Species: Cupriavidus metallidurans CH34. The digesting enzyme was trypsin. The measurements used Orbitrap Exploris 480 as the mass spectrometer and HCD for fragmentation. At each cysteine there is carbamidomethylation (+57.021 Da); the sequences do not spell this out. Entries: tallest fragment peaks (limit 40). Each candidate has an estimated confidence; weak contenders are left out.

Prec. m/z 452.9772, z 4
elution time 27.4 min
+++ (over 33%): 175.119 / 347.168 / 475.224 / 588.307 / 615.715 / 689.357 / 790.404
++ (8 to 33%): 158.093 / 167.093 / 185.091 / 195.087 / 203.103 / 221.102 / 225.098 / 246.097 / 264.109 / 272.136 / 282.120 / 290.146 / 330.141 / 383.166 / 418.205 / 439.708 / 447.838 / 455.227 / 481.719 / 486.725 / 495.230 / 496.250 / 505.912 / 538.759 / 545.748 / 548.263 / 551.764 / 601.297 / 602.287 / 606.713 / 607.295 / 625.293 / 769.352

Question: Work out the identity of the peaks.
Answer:
y5 475.224
y1 175.119
y6 588.307
y3 347.168
y8 790.404
y7 689.357
internal GSH 282.120
y2 290.146
y4 418.205
y2-18 272.136
internal GH 195.087
y3-17 330.141
internal GSHT 383.166
internal GSH-18 264.109
b5 496.250
internal SH 225.098
y1-17 158.093
b12-18^2 602.287
internal GH-28 167.093
y9-18^2 455.227
y11-18^2 548.263
internal TT 203.103
b11-18^2 551.764
internal TT-18 185.091

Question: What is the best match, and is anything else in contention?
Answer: IGSHTTVEGHTTIGAGN[Deamidated]R, 0.98

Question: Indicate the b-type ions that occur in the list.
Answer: b5.

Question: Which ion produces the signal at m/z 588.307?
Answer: For m/z 588.307, the assignment is y6: the last 6 residues (IGAGNR), charge 1+.